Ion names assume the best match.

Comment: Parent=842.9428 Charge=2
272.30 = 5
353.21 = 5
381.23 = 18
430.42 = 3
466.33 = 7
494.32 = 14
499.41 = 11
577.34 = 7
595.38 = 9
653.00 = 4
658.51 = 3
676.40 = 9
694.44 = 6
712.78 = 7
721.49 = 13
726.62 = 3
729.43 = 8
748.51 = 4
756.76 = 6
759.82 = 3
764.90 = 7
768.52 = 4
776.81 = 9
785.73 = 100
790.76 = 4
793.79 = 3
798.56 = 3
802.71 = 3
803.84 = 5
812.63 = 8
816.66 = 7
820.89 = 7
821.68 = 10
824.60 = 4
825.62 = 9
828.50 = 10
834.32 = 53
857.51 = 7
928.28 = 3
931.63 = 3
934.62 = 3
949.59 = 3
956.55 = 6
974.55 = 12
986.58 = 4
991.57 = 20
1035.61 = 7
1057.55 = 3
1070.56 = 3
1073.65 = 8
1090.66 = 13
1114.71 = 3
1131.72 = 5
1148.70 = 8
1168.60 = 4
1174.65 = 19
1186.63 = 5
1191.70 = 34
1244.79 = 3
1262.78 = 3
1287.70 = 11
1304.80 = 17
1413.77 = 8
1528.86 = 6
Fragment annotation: 785.73: y14²⁺, 834.32: p-H2O²⁺, 1191.70: y10, 991.57: y8, 1174.65: y10-NH3, 381.23: b4, 1304.80: y11, 494.32: b5, 721.49: y12²⁺, 1090.66: y9, 974.55: y8-NH3, 499.41: y4, 1287.70: y11-NH3, 828.50: y7, 595.38: b6, 676.40: b7-H2O, 729.43: y6, 1413.77: b13, 1073.65: y9-NH3, 466.33: a5, 857.51: b8, 577.34: b6-H2O, 956.55: b9, 694.44: b7, 353.21: a4, 1186.63: b11, 272.30: y2, 1168.60: b11-H2O, 653.00: y11²⁺, 1057.55: b10
Peptide: DGAHLTVYVTEARPR
Confidence: secure, 99%
Mods: none
Elemental formula: C73H117N23O23
Monoisotopic mass: 1683.8693 Da
Cleavages seen: 11 of 14
Order not fixed by the main ion series: G2-A3, A12-R13, P14-R15

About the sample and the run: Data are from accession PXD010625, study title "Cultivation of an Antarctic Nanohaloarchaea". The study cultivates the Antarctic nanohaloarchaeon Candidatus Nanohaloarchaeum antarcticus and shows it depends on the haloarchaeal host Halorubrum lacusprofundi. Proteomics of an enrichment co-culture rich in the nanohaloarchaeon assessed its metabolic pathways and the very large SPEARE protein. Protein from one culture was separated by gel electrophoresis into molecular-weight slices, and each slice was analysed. Conditions of this sample: run type: fraction series; organism: Candidatus Nanohaloarchaeum antarcticus with Halorubrum lacusprofundi (enrichment co-culture); material: cells (whole cell protein extract); extract: SDS-PAGE gel slice, in-gel trypsin digest; fraction: gel slice below 52 kDa. Enzyme used for proteolysis: trypsin. The spectra were recorded on Orbitrap Fusion Lumos. Fragments were measured at unit resolution, so match them within 0.5 m/z.